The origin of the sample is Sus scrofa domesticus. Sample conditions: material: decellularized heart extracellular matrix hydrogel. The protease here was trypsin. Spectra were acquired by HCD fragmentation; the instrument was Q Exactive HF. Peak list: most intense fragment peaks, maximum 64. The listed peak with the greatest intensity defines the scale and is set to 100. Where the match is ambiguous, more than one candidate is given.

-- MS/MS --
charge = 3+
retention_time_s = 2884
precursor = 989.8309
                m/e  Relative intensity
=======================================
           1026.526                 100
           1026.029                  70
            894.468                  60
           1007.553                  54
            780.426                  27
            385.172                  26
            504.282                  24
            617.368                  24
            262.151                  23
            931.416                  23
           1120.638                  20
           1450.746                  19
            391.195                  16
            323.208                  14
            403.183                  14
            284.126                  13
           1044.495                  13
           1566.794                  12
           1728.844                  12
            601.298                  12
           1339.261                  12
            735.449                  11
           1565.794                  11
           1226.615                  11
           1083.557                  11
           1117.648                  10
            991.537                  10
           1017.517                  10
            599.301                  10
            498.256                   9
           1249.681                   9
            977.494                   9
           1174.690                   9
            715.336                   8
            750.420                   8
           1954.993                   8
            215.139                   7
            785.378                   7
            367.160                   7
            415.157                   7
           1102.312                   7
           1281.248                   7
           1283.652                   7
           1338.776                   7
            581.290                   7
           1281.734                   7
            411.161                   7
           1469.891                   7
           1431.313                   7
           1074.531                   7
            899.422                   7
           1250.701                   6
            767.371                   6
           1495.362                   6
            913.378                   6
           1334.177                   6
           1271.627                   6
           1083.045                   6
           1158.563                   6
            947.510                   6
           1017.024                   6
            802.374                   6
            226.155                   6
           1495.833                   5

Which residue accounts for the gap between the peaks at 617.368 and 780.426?
The distance between the peaks is 163.058, which fits the residue mass of tyrosine (Y), 163.063.

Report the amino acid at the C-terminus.
R, that is, arginine.

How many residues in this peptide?
26 residues long.

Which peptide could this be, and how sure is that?
DSVTLTWNPPKYDGGSEIINYILESR
How sure: near certain, 99%

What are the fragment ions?
y2 = 262.151; y3 = 391.195; y4 = 504.282; y5 = 617.368; y6 = 780.426; y7 = 894.468; y8 = 1007.553; y9 = 1120.638; y10 = 1249.681; y13 = 1450.746; y14 = 1565.794; y15 = 1728.844; y17++ = 977.494; y18++ = 1026.029; y19++ = 1083.045; y21++ = 1226.615; b4 = 403.183; y18-H2O++ = 1017.024; y18-NH3++ = 1017.517; y19-NH3++ = 1074.531; b3-H2O = 284.126; b4-H2O = 385.172; b5-H2O = 498.256; b6-H2O = 599.301; b7-H2O = 785.378; b8-H2O = 899.422; internal TL = 215.139; internal PK = 226.155; internal PPK = 323.208; internal PPKYD = 601.298; y18++ isotope = 1026.526; y14 isotope = 1566.794

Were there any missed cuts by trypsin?
No cut occurred after K11, so the count is 1.